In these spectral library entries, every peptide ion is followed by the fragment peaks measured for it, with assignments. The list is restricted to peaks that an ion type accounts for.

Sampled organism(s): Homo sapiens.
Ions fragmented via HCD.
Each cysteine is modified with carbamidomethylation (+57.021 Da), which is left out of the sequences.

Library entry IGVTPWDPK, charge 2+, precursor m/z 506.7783
    129.1026 <19> "y1-H2O"
    130.0866 <6> "y1-NH3"
    143.1181 <5> "a2"
    147.1131 <14> "y1"
    157.0969 <3> "internal GV"
    159.0918 <6> "immonium W"
    171.1130 <25> "b2"
    173.1289 <6> "internal VT-CO"
    183.1127 <2> "internal VT-H2O"
    201.1237 <17> "internal VT"
    226.1551 <14> "y2-H2O"
    240.1341 <6> "internal GVT-H2O"
    242.1855 <2> "a3"
    244.1659 <100> "y2"
    256.1441 <4> "internal PW-CO"
    258.1453 <11> "internal GVT"
    270.1817 <11> "b3"
    284.1389 <5> "internal PW"
    321.6656 <4> "y5++"
    353.2189 <7> "b4-H2O"
    359.1930 <10> "y3"
    371.2290 <8> "b4"
    399.1667 <82> "internal PWD"
    500.2148 <32> "internal TPWD"
    545.2739 <5> "y4"
    642.3255 <73> "y5"
    725.3580 <6> "y6-H2O"
    743.3730 <39> "y6"
    751.3755 <5> "b7-H2O"
    769.3873 <3> "b7"
    842.4427 <13> "y7"
    881.4458 <3> "y8-H2O"
    899.4623 <54> "y8"
How sure: 0.99

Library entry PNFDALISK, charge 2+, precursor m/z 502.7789
    120.0820 <26> "immonium F"
    129.1033 <29> "y1-H2O"
    130.0875 <15> "y1-NH3"
    147.1140 <26> "y1"
    184.1093 <27> "a2"
    195.0774 <8> "b2-NH3"
    201.1249 <5> "internal IS"
    212.1046 <100> "b2"
    216.1355 <18> "y2-H2O"
    234.1268 <5> "internal NF-CO"
    234.1465 <93> "y2"
    262.1197 <7> "internal NF"
    263.1040 <6> "internal FD"
    300.1577 <16> "internal DAL"
    334.1425 <19> "internal FDA"
    347.2315 <43> "y3"
    359.1742 <16> "b3"
    377.1475 <6> "internal NFD"
    413.2416 <5> "internal DALI"
    447.2272 <25> "internal FDAL"
    448.1854 <15> "internal NFDA"
    457.1744 <23> "b4-NH3"
    460.3181 <17> "y4"
    474.2027 <23> "b4"
    494.2660 <26> "parent-NH3++"
    527.2263 <3> "b5-H2O"
    528.2137 <24> "b5-NH3"
    531.3547 <41> "y5"
    545.2401 <20> "b5"
    630.3284 <15> "a6"
    641.2985 <17> "b6-NH3"
    646.3816 <42> "y6"
    658.3250 <29> "b6"
    771.4034 <5> "b7"
    793.4514 <95> "y7"
    890.4720 <20> "y8-NH3"
    907.4951 <93> "y8"
How sure: 0.99